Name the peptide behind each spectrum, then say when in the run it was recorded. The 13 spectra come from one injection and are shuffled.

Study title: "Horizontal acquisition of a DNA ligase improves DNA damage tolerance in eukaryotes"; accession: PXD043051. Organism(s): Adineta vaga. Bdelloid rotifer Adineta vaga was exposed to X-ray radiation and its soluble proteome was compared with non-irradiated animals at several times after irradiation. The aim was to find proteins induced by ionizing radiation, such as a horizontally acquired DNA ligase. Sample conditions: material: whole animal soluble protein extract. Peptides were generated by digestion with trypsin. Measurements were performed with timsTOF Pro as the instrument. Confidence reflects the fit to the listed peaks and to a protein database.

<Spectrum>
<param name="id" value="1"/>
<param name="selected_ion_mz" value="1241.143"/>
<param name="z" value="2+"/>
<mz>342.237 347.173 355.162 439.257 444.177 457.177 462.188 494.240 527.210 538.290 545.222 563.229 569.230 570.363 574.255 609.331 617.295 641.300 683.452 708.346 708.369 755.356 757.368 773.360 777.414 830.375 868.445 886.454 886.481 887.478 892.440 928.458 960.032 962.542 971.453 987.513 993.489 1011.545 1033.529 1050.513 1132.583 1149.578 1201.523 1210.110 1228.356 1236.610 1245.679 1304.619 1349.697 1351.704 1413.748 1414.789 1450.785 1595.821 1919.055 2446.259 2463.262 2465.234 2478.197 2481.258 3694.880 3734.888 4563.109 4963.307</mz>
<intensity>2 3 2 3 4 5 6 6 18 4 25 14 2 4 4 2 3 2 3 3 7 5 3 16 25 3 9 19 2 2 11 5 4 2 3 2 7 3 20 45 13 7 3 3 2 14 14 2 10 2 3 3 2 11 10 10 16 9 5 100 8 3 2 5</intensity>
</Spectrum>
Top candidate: DSSATTPLIFVLSVGTDPAADLYK
Posterior probability: 0.99
Marked peaks: 538.290 -> y4+; 609.331 -> y5+; 777.414 -> y7+; 892.440 -> y8+; 993.489 -> y9+; 1050.513 -> y10+; 1149.578 -> y11+; 1236.610 -> y12+; 1349.697 -> y13+; 1595.821 -> y15+; 1919.055 -> y18+; 960.032 -> y18++; 462.188 -> b5+; 563.229 -> b6+; 773.360 -> b8+; 886.454 -> b9+; 1033.529 -> b10+; 1132.583 -> b11+; 1245.679 -> b12+; 444.177 -> b5-H2O+; 545.222 -> b6-H2O+; 755.356 -> b8-H2O+; 868.445 -> b9-H2O+; 1413.748 -> b14-H2O+; 355.162 -> DPAA internal; 570.363 -> PLIFV internal; 683.452 -> PLIFVL internal
Probable co-eluting peptide: AMLEEAQGPINFTM[Oxidation]LLTLFGDR [z=2] - 494.240 -> y4+; 574.255 -> b5+; 708.369 -> y6+; 830.375 -> b8+
Retention time: 99.0 min

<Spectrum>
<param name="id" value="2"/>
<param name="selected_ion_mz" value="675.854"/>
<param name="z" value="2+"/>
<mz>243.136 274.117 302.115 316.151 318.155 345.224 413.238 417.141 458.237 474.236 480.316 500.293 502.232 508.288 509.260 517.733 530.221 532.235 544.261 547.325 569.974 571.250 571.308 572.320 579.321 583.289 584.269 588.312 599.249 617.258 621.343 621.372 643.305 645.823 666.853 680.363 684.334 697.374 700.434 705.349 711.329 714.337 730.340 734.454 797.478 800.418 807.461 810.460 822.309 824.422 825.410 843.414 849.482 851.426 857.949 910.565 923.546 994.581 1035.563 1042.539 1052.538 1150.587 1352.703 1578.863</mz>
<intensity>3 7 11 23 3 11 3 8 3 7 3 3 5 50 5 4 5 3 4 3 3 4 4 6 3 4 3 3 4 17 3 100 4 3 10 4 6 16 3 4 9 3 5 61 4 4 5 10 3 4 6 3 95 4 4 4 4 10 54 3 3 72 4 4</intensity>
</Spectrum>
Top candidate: SLDWDIIYLGR
Posterior probability: 0.99
Marked peaks: 345.224 -> y3+; 508.288 -> y4+; 621.372 -> y5+; 734.454 -> y6+; 849.482 -> y7+; 1035.563 -> y8+; 1150.587 -> y9+; 316.151 -> b3+; 502.232 -> b4+; 617.258 -> b5+; 730.340 -> b6+; 599.249 -> b5-H2O+; 825.410 -> b7-H2O+; 474.236 -> a4+; 666.853 -> parent-H2O++; 274.117 -> DW-CO internal; 302.115 -> DW internal; 417.141 -> DWD internal; 530.221 -> LDWD internal
Probable co-eluting peptide: MGFNDQEIVALIGAHSLGR [z=3] - 697.374 -> y7+; 810.460 -> y8+; 822.309 -> b7+; 923.546 -> y9+; 994.581 -> y10+; 1578.863 -> y15+
Retention time: 84.4 min

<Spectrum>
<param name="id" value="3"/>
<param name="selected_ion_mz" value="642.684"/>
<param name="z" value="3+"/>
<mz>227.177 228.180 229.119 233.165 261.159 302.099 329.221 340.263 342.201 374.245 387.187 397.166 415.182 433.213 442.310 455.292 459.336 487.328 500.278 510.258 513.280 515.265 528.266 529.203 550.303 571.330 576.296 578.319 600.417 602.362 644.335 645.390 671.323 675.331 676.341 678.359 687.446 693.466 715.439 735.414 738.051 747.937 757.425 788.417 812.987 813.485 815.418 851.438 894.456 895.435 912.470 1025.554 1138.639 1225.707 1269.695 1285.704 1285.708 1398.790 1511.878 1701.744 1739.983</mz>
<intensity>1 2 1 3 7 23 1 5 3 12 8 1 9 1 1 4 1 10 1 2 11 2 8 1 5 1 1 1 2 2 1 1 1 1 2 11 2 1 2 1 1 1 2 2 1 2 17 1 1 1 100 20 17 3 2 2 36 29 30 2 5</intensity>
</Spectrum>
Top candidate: DADILLFILPHQFVER
Posterior probability: 0.90
Marked peaks: 550.303 -> y4+; 678.359 -> y5+; 815.418 -> y6+; 912.470 -> y7+; 1025.554 -> y8+; 513.280 -> y8++; 1138.639 -> y9+; 1285.704 -> y10+; 1398.790 -> y11+; 1511.878 -> y12+; 812.987 -> y13++; 1739.983 -> y14+; 302.099 -> b3+; 415.182 -> b4+; 528.266 -> b5+; 788.417 -> b7+; 894.456 -> y7-H2O+; 895.435 -> y7-NH3+; 747.937 -> y12-NH3++; 510.258 -> b5-H2O+; 387.187 -> a4+; 227.177 -> IL internal; 229.119 -> DI internal; 233.165 -> LF-CO internal; 261.159 -> LF internal; 342.201 -> DIL internal; 374.245 -> LLF internal; 487.328 -> ILLF internal; 813.485 -> y13++ M+1
Retention time: 96.1 min

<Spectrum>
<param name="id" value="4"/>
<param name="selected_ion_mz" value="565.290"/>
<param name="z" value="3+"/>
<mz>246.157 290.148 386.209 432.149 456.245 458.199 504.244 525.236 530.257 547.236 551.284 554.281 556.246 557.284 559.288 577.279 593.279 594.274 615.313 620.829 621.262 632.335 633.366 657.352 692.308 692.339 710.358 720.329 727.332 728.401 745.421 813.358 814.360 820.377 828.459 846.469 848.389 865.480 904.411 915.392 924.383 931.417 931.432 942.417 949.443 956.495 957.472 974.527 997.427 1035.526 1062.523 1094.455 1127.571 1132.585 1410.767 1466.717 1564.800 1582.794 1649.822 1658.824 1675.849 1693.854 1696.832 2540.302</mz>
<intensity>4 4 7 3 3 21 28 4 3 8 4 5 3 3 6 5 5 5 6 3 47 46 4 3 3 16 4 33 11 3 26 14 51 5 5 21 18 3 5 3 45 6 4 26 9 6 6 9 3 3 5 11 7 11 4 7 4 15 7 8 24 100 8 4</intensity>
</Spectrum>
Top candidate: ARDDYVQTLKEEAR
Posterior probability: 0.99
Marked peaks: 246.157 -> y2+; 504.244 -> y4+; 632.335 -> y5+; 745.421 -> y6+; 846.469 -> y7+; 974.527 -> y8+; 1466.717 -> y12+; 458.199 -> b4+; 621.262 -> b5+; 720.329 -> b6+; 848.389 -> b7+; 949.443 -> b8+; 1062.523 -> b9+; 615.313 -> y5-NH3+; 728.401 -> y6-NH3+; 828.459 -> y7-H2O+; 931.432 -> b8-H2O+; 692.339 -> a6+; 559.288 -> parent-H2O+++; 1693.854 -> parent+
Retention time: 29.7 min

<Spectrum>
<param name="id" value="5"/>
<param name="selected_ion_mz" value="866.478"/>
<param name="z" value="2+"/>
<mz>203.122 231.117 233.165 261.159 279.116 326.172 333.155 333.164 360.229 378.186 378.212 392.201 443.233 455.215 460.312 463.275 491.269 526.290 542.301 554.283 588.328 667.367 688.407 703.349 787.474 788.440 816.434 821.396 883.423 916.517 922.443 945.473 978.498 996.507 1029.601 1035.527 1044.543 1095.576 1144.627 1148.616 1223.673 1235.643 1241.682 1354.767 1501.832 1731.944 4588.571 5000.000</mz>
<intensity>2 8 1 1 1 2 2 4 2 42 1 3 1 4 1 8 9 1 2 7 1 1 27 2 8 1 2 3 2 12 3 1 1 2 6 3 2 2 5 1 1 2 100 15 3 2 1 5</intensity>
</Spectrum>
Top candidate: VMFLPDIEVPMTIVK
Posterior probability: 0.99
Marked peaks: 460.312 -> y4+; 688.407 -> y6+; 787.474 -> y7+; 916.517 -> y8+; 1029.601 -> y9+; 1144.627 -> y10+; 1241.682 -> y11+; 1354.767 -> y12+; 1501.832 -> y13+; 231.117 -> b2+; 378.186 -> b3+; 491.269 -> b4+; 588.328 -> b5+; 703.349 -> b6+; 816.434 -> b7+; 945.473 -> b8+; 1044.543 -> b9+; 1223.673 -> y11-H2O+; 203.122 -> a2+; 463.275 -> a4+; 788.440 -> a7+; 1731.944 -> parent+; 233.165 -> FL-CO internal; 261.159 -> FL internal; 279.116 -> MF internal; 326.172 -> LPD internal; 392.201 -> MFL internal; 443.233 -> PMTI internal; 455.215 -> PDIE internal; 542.301 -> PMTIV internal; 554.283 -> PDIEV internal
Retention time: 95.1 min

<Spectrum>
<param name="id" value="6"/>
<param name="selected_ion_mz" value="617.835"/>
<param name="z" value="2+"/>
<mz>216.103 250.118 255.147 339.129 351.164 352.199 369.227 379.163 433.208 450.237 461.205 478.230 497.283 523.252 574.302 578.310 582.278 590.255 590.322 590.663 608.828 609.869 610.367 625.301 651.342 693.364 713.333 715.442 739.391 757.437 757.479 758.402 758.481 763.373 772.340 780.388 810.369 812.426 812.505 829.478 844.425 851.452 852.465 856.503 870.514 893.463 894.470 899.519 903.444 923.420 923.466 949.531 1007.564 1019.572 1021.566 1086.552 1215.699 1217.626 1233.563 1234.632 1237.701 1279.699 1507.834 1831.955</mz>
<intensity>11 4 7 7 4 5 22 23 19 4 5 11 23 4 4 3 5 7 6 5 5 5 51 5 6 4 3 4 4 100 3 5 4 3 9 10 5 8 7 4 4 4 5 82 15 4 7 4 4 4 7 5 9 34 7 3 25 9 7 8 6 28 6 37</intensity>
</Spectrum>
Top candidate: TNYVFIQPPR
Posterior probability: 0.99
Marked peaks: 369.227 -> y3+; 497.283 -> y4+; 610.367 -> y5+; 757.437 -> y6+; 856.503 -> y7+; 1019.572 -> y8+; 379.163 -> b3+; 478.230 -> b4+; 625.301 -> b5+; 255.147 -> y2-NH3+; 352.199 -> y3-NH3+; 461.205 -> b4-NH3+; 351.164 -> a3+; 450.237 -> a4+; 608.828 -> parent-H2O++
Retention time: 49.1 min

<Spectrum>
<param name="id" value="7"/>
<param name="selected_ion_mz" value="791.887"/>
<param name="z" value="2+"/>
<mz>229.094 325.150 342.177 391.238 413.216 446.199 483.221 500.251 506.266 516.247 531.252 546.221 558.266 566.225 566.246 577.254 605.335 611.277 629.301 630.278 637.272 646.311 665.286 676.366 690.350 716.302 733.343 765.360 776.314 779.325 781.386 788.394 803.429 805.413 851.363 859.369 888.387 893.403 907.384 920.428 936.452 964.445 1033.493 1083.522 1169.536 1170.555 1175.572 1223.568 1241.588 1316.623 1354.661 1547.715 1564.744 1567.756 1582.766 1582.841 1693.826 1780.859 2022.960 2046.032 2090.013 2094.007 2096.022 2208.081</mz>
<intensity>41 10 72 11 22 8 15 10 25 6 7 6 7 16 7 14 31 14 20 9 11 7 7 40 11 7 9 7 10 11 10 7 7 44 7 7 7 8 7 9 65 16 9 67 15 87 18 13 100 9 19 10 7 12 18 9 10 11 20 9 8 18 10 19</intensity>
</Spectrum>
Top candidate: NNIASFMEAVDIMK
Posterior probability: 0.99
Marked peaks: 391.238 -> y3+; 506.266 -> y4+; 605.335 -> y5+; 676.366 -> y6+; 805.413 -> y7+; 936.452 -> y8+; 1083.522 -> y9+; 1170.555 -> y10+; 1241.588 -> y11+; 1354.661 -> y12+; 229.094 -> b2+; 342.177 -> b3+; 413.216 -> b4+; 500.251 -> b5+; 788.394 -> y7-NH3+; 1223.568 -> y11-H2O+; 325.150 -> b3-NH3+; 483.221 -> b5-NH3+; 629.301 -> b6-H2O+; 1582.766 -> parent+
Retention time: 84.6 min

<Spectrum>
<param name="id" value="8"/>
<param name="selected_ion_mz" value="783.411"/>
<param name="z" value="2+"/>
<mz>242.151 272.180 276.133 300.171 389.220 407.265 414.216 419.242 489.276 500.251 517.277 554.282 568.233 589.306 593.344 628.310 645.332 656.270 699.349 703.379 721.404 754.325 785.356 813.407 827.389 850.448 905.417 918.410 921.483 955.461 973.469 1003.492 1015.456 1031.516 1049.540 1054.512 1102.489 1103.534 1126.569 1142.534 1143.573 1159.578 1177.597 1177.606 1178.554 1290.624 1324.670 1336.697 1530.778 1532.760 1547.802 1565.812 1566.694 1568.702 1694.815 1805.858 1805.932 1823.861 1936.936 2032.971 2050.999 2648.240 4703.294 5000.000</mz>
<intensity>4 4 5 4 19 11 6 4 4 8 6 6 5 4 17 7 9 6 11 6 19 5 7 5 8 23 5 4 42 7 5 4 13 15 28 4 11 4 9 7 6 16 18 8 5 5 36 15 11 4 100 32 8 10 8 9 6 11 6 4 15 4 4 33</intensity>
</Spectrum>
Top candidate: QLFQQAEQWFLK
Posterior probability: 0.99
Marked peaks: 407.265 -> y3+; 593.344 -> y4+; 721.404 -> y5+; 850.448 -> y6+; 921.483 -> y7+; 1049.540 -> y8+; 1177.597 -> y9+; 589.306 -> y9++; 1324.670 -> y10+; 242.151 -> b2+; 389.220 -> b3+; 517.277 -> b4+; 645.332 -> b5+; 973.469 -> b8+; 1159.578 -> y9-H2O+; 500.251 -> b4-NH3+; 628.310 -> b5-NH3+; 699.349 -> b6-NH3+; 955.461 -> b8-H2O+; 1142.534 -> b9-NH3+; 1565.812 -> parent+; 276.133 -> FQ internal
Retention time: 81.1 min

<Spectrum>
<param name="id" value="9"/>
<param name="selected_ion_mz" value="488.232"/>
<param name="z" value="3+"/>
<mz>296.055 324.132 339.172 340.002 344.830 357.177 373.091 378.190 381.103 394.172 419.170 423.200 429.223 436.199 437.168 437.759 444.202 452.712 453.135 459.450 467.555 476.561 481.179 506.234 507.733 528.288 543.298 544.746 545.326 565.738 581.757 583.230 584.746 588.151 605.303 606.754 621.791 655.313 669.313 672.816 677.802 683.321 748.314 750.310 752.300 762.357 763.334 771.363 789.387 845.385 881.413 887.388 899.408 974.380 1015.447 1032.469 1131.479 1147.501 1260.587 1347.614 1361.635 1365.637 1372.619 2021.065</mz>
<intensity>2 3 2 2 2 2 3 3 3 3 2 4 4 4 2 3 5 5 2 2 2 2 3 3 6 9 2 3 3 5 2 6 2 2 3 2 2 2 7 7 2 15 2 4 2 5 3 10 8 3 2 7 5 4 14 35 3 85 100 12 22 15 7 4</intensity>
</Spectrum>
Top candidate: TTLDQDDEVRDR
Posterior probability: 0.99
Marked peaks: 789.387 -> y6+; 452.712 -> y7++; 1032.469 -> y8+; 1147.501 -> y9+; 1260.587 -> y10+; 1361.635 -> y11+; 429.223 -> y3-NH3+; 528.288 -> y4-NH3+; 887.388 -> y7-NH3+; 444.202 -> y7-NH3++; 1015.447 -> y8-NH3+; 507.733 -> y8-H2O++; 565.738 -> y9-NH3++; 621.791 -> y10-H2O++; 357.177 -> LDQ internal
Retention time: 16.3 min

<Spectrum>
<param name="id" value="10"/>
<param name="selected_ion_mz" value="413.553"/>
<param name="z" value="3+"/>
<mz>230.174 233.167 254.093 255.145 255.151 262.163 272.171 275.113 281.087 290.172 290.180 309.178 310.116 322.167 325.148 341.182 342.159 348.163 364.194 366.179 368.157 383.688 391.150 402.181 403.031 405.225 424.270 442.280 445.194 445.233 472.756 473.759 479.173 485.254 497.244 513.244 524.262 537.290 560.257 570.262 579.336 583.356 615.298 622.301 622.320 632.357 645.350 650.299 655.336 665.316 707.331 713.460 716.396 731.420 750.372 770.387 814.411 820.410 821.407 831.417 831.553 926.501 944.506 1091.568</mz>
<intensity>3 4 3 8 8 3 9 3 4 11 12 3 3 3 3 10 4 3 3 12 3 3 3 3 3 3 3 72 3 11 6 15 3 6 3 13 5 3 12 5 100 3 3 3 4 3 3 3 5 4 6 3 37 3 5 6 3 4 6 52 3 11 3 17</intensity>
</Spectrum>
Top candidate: FFIDHHGIPR
Posterior probability: 0.99
Marked peaks: 272.171 -> y2+; 442.280 -> y4+; 579.336 -> y5+; 290.172 -> y5++; 716.396 -> y6+; 831.417 -> y7+; 944.506 -> y8+; 472.756 -> y8++; 1091.568 -> y9+; 255.145 -> y2-NH3+; 424.270 -> y4-H2O+; 926.501 -> y8-H2O+; 537.290 -> y9-H2O++; 366.179 -> IDH internal; 405.225 -> HGIP internal; 445.233 -> HHGI internal; 513.244 -> FIDH internal
Retention time: 33.1 min

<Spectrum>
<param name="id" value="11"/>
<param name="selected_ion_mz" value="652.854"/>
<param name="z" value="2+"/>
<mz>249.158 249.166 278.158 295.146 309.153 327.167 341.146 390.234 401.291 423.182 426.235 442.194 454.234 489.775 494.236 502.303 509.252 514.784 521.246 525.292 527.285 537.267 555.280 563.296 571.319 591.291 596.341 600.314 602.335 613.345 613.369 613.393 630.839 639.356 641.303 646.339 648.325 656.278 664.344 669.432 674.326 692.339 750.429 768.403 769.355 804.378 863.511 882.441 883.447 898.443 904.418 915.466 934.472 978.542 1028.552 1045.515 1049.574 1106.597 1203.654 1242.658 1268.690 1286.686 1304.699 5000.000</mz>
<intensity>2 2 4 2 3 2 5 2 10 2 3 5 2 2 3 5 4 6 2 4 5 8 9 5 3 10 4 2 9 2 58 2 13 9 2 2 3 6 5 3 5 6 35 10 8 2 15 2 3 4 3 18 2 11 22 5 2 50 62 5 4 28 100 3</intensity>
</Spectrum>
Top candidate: TPGADLHPDLIR
Posterior probability: 0.99
Marked peaks: 401.291 -> y3+; 613.369 -> y5+; 750.429 -> y6+; 863.511 -> y7+; 978.542 -> y8+; 489.775 -> y8++; 1049.574 -> y9+; 525.292 -> y9++; 1106.597 -> y10+; 1203.654 -> y11+; 602.335 -> y11++; 327.167 -> b4+; 442.194 -> b5+; 555.280 -> b6+; 692.339 -> b7+; 904.418 -> b9+; 509.252 -> b10++; 596.341 -> y5-NH3+; 309.153 -> b4-H2O+; 537.267 -> b6-H2O+; 674.326 -> b7-H2O+; 527.285 -> a6+; 664.344 -> a7+; 1304.699 -> parent+; 341.146 -> PGAD internal; 454.234 -> PGADL internal; 591.291 -> PGADLH internal
Retention time: 38.9 min

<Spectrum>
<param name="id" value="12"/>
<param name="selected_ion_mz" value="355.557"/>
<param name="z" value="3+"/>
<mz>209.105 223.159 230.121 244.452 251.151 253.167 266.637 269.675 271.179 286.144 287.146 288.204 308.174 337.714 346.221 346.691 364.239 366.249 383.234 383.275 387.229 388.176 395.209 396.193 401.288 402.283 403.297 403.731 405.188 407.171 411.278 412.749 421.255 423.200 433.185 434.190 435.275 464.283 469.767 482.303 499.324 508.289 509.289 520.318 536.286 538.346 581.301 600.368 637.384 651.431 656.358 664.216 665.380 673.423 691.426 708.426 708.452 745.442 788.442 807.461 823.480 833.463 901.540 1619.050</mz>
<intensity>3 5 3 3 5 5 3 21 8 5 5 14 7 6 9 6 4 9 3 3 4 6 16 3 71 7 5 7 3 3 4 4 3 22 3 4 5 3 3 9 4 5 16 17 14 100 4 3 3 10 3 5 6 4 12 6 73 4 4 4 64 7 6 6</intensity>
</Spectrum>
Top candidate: KLDGLHIIR
Posterior probability: 0.99
Marked peaks: 288.204 -> y2+; 401.288 -> y3+; 538.346 -> y4+; 269.675 -> y4++; 651.431 -> y5+; 708.452 -> y6+; 823.480 -> y7+; 271.179 -> y2-NH3+; 383.275 -> y3-H2O+; 691.426 -> y6-NH3+; 403.731 -> y7-NH3++; 251.151 -> LH internal; 308.174 -> GLH internal; 421.255 -> GLHI internal; 423.200 -> DGLH internal
Retention time: 27.6 min

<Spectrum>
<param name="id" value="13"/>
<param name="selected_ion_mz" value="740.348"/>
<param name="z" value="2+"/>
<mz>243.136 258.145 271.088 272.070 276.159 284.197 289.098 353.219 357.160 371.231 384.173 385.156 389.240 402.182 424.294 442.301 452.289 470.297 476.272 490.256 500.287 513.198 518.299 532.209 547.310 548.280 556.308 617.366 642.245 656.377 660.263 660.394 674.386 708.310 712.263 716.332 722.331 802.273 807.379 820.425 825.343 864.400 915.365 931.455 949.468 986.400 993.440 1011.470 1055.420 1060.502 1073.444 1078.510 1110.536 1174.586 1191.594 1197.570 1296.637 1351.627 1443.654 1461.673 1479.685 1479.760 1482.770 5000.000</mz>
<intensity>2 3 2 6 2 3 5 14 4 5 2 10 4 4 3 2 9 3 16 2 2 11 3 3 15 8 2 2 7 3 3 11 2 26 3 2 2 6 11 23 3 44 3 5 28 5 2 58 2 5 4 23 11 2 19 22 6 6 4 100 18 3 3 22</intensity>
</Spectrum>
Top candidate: QC[Carbamidomethyl]LEEC[Carbamidomethyl]LASLEK
Posterior probability: 0.99
Marked peaks: 276.159 -> y2+; 389.240 -> y3+; 476.272 -> y4+; 547.310 -> y5+; 660.394 -> y6+; 820.425 -> y7+; 949.468 -> y8+; 1078.510 -> y9+; 1191.594 -> y10+; 1351.627 -> y11+; 289.098 -> b2+; 402.182 -> b3+; 660.263 -> b5+; 258.145 -> y2-H2O+; 371.231 -> y3-H2O+; 931.455 -> y8-H2O+; 1060.502 -> y9-H2O+; 271.088 -> b2-H2O+; 272.070 -> b2-NH3+; 384.173 -> b3-H2O+; 385.156 -> b3-NH3+; 915.365 -> b7-H2O+; 1073.444 -> b9-H2O+; 1479.685 -> parent+; 532.209 -> C[Carbamidomethyl]LEE internal
Probable co-eluting peptide: ALVSVFGVC[Carbamidomethyl]GSQTR [z=2] - 284.197 -> b3+; 470.297 -> b5+; 548.280 -> y5+; 617.366 -> b6+; 674.386 -> b7+; 708.310 -> y6+; 807.379 -> y7+; 864.400 -> y8+; 1011.470 -> y9+; 1110.536 -> y10+; 1197.570 -> y11+; 1296.637 -> y12+
Retention time: 54.6 min